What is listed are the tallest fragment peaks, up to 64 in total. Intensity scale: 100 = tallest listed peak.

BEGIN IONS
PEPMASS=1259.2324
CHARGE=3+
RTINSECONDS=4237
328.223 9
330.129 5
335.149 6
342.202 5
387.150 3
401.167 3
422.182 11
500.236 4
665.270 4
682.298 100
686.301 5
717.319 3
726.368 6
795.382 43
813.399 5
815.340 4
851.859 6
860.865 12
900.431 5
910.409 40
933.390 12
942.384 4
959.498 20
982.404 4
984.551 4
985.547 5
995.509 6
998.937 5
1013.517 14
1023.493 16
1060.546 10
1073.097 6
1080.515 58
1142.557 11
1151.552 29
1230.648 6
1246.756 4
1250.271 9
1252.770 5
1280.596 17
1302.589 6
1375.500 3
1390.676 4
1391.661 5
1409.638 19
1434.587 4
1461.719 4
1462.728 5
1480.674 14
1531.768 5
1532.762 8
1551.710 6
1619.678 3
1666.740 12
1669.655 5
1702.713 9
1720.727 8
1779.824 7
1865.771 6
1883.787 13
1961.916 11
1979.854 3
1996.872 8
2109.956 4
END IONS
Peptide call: LITPDGESSIEC(cam)SDDTYILDAAEEAGLDLPYSC(cam)R
Confidence: near certain
Mods: carbamidomethylation on C12 and carbamidomethylation on C33; Molecular formula: C159H247N39O63S2; Monoisotopic mass: 3774.6764 Da; Precursor mass error: -0.3 ppm; Cleavages seen: 24 of 33; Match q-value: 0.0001; Protein: Ferredoxin-1 (petF, P27320); Position in protein: 8-41; Organism: Synechocystis sp.
Peaks accounted for: 328.223 = b3, 330.129 = int AEE, 335.149 = y2, 342.202 = int ILD, 387.150 = int DAAE, 401.167 = int AAEE, 422.182 = y3, 665.270 = y5-NH3, 682.298 = y5, 726.368 = b7, 795.382 = y6, 813.399 = b8, 900.431 = b9, 910.409 = y7, 995.509 = b10-H2O, 1013.517 = b10, 1023.493 = y8, 1080.515 = y9, 1142.557 = b11, 1151.552 = y10, 1280.596 = y11, 1302.589 = b12, 1409.638 = y12, 1480.674 = y13, 1551.710 = y14, 1619.678 = b15, 1666.740 = y15, 1702.713 = b16-H2O, 1720.727 = b16, 1779.824 = y16, 1865.771 = b17-H2O, 1883.787 = b17, 1996.872 = b18, 2109.956 = b19

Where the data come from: The sample analysed here came from Synechocystis sp. PCC 6803 substr. GT-I. Sample conditions: strain: PCC 6803 substrain GT-I; material: cells; medium: BG-11; setting: turbidostat photobioreactor, artificial day-night light regime, 7% CO2. The proteins had been digested by trypsin. Peptides were fragmented with HCD and the spectra were recorded on Q Exactive HF.